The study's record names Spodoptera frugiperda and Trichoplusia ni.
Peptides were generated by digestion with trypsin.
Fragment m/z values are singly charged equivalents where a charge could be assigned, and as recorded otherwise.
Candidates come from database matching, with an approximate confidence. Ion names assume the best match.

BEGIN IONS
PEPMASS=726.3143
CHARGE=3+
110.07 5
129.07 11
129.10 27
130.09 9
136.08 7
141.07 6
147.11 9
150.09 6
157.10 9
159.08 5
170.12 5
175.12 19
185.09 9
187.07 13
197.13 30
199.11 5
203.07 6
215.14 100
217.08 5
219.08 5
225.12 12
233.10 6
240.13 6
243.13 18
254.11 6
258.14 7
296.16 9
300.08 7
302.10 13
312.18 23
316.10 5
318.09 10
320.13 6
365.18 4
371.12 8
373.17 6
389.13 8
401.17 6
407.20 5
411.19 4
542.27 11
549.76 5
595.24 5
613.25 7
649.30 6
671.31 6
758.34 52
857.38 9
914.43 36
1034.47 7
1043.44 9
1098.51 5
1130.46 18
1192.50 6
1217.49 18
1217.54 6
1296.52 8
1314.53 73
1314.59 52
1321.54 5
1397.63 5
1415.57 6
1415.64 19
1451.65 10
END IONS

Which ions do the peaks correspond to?
y1 +R 175.12, y2 +H 312.18, y4 +TE 542.27, y5 +E 671.31, y6 +S 758.34, y8 +GV 914.43, y11 +SSE 1217.54, y12 +P 1314.59, y13 +T 1415.64, b2 +EI 243.13, y13-H2O 1397.63, b2-H2O 225.12, b3-H2O 296.16, b4-H2O 411.19, b6-H2O 613.25, a2 215.14, GV-CO internal 129.10, GV internal 157.10, AD-CO internal 159.08, PS internal 185.09, AD internal 187.07, TP internal 199.11, DS internal 203.07, SE internal 217.08, SM internal 219.08, MT internal 233.10, DDS-H2O internal 300.08, ADD internal 302.10, DDS internal 318.09, SMT internal 320.13, TPSS internal 373.17, ADDS internal 389.13, PSSE internal 401.17, immonium H 110.07

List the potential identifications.
  EIADDSMTPSSEGVSETEHR - 99%

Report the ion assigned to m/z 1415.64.
The ion at m/z 1415.64 is y13, corresponding to the last 13 residues (TPSSEGVSETEHR), charge 1+.

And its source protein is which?
ribonuclease III (LOC118280888, A0A9R0F1D7, Spodoptera frugiperda), residues 243 to 262; it is shared, with other genes numbering 1.

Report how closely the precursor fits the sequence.
Referenced to the computed m/z of 726.3148, the error is -0.7 ppm.